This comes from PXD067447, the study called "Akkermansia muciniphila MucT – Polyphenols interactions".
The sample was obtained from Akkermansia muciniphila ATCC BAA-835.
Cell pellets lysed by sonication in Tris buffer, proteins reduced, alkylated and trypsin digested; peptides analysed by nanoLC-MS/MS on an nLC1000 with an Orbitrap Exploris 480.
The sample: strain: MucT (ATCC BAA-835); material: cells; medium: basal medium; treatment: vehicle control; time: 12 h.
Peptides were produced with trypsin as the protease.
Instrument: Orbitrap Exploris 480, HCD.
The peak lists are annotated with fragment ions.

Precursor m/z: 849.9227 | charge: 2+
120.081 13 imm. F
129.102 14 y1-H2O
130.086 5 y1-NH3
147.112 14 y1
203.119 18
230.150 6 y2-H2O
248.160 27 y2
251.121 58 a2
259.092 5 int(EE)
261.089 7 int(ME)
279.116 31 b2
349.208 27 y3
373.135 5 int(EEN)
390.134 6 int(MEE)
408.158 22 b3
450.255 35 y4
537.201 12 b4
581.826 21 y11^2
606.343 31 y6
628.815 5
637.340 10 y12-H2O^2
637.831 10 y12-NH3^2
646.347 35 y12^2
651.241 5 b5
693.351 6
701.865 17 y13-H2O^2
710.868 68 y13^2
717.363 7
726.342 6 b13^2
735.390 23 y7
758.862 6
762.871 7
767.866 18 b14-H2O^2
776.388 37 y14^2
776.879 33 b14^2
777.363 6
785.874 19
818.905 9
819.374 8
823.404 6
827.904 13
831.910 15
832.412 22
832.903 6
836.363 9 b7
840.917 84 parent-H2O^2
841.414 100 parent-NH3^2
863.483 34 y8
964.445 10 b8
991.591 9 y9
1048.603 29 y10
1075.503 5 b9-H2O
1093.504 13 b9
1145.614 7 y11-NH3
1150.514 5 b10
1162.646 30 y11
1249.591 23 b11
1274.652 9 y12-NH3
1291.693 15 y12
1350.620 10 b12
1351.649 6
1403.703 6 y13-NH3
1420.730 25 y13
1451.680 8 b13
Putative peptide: FMEENGKKEGVTTTK
Confidence: confident, 99%
Mods: none
Formula: C72H119N19O26S
Monoisotopic mass: 1697.8294 Da
Precursor error: +0.8 ppm
Explained intensity: 87%
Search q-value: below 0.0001
Organism: Akkermansia muciniphila
Order not fixed by the main ion series: none